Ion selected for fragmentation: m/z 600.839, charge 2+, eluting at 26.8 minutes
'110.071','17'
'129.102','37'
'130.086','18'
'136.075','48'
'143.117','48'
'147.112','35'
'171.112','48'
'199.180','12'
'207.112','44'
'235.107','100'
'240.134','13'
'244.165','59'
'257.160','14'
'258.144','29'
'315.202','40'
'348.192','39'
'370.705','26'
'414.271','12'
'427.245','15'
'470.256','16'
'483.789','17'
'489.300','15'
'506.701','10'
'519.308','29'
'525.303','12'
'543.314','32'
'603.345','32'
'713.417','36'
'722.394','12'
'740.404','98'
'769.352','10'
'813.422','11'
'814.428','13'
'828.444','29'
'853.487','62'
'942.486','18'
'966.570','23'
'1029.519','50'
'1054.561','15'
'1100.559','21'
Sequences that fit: {"YAIIHNTLQK": "confident, 99%"}
Chemical formula: C55H89N15O15 | Theoretical neutral mass: 1199.6663 Da | Bonds covered: 8 of 9 | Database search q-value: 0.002 | Taxon: Flavobacterium johnsoniae | Precursor neutral mass: 1199.663 Da | Residues the ladder does not order: L8-Q9
Peak annotations: 110.071 = H immonium; 129.102 = y1-H2O+; 130.086 = y1-NH3+; 136.075 = Y immonium; 147.112 = y1+; 207.112 = a2+; 235.107 = b2+; 257.160 = y2-H2O+; 258.144 = y2-NH3+; 348.192 = b3+; 370.705 = y6++; 427.245 = y7++; 483.789 = y8++; 489.300 = y4+; 519.308 = y9++; 603.345 = y5+; 722.394 = y6-H2O+; 740.404 = y6+; 813.422 = b7+; 853.487 = y7+; 966.570 = y8+; 1054.561 = b9+

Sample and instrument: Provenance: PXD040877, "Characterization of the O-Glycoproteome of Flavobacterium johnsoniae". The sample was obtained from Flavobacterium johnsoniae UW101. Conditions of this sample: strain: UW101; extract: SDS-PAGE gel bands, trypsin digest. Digestion protease: trypsin. Spectra were acquired on Orbitrap Fusion Lumos.